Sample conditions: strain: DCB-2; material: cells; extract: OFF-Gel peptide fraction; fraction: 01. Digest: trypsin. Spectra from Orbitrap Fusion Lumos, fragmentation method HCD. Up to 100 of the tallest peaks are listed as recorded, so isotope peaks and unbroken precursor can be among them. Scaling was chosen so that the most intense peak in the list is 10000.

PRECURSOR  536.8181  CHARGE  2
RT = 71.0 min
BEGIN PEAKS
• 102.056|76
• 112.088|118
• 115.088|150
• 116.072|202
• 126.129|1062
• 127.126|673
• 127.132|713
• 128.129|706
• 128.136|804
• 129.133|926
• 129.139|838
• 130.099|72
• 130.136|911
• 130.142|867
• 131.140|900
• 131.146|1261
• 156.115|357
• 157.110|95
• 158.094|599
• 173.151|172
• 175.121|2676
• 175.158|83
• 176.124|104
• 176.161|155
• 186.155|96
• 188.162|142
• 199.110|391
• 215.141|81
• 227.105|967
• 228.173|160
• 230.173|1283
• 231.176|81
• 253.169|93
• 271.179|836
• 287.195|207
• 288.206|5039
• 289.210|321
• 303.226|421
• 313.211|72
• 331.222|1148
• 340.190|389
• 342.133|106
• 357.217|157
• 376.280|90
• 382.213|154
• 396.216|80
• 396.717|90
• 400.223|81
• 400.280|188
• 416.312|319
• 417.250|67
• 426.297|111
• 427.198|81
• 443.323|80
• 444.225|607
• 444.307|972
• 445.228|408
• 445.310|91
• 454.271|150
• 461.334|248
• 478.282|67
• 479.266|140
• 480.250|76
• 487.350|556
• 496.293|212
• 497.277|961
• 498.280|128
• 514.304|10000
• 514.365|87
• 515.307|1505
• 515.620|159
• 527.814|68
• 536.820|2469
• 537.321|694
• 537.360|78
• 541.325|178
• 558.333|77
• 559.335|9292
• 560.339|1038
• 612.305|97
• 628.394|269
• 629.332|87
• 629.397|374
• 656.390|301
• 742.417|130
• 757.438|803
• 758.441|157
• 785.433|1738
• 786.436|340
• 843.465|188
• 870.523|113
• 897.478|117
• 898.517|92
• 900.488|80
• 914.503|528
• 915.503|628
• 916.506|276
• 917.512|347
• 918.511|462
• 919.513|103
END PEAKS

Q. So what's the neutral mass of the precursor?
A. Taking the proton mass 1.00728 off the m/z and then multiplying by 2 gives 1071.622 Da.

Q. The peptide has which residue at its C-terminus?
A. R, arginine.

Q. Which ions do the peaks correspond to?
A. 175.121 y1, 288.206 y2, 417.250 y3, 514.304 y4, 629.332 y5, 742.417 y6, 331.222 b1, 444.307 b2, 559.335 b3, 656.390 b4, 785.433 b5, 898.517 b6, 157.110 y1-H2O, 158.094 y1-NH3, 271.179 y2-NH3, 400.223 y3-NH3, 496.293 y4-H2O, 497.277 y4-NH3, 612.305 y5-NH3, 426.297 b2-H2O, 541.325 b3-H2O, 303.226 a1, 416.312 a2, 628.394 a4, 757.438 a5, 870.523 a6, 527.814 parent-H2O(2+), 536.820 parent(2+), 199.110 internal-PE-CO, 227.105 internal-PE, 340.190 internal-PEL, 342.133 internal-DPE, 102.056 immonium E, 112.088 immonium R-NH3, 230.173 tag ion, 126.129 tag reporter, 127.126 tag reporter, 127.132 tag reporter, 128.129 tag reporter, 128.136 tag reporter, 129.133 tag reporter, 129.139 tag reporter, 130.136 tag reporter, 130.142 tag reporter, 131.140 tag reporter, 131.146 tag reporter, 176.124 y1+i, 231.176 tag ion+i, 289.210 y2+i, 445.310 b2+i, 498.280 y4-NH3+i, 515.307 y4+i, 537.321 parent(2+)+i, 560.339 b3+i, 758.441 a5+i, 786.436 b5+i

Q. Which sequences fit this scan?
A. (tmt)-TLDPELR
How sure: 99%